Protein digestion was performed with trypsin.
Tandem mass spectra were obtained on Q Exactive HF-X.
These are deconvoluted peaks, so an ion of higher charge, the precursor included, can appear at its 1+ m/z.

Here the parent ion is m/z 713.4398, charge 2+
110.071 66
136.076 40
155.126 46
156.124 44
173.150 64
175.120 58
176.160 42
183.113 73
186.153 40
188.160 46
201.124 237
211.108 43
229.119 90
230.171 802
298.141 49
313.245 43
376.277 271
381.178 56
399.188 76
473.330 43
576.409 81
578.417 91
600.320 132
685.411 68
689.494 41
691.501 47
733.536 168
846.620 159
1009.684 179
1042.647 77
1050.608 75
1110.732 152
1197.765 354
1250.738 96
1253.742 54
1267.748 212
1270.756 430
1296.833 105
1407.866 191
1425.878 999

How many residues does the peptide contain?
The peptide is 8 residues long.

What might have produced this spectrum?
EVSTYIK(+229.16)K(+229.16) (confident, 99%)

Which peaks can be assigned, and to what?
* 376.277 = y1
* 733.536 = y2
* 846.620 = y3
* 1009.684 = y4
* 1110.732 = y5
* 1197.765 = y6
* 1296.833 = y7
* 229.119 = b2
* 1050.608 = b7
* 211.108 = b2-H2O
* 298.141 = b3-H2O
* 399.188 = b4-H2O
* 201.124 = a2
* 1425.878 = prec
* 136.076 = Y immonium
* 230.171 = cleaved tag

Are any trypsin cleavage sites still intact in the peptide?
n = 1; after K7.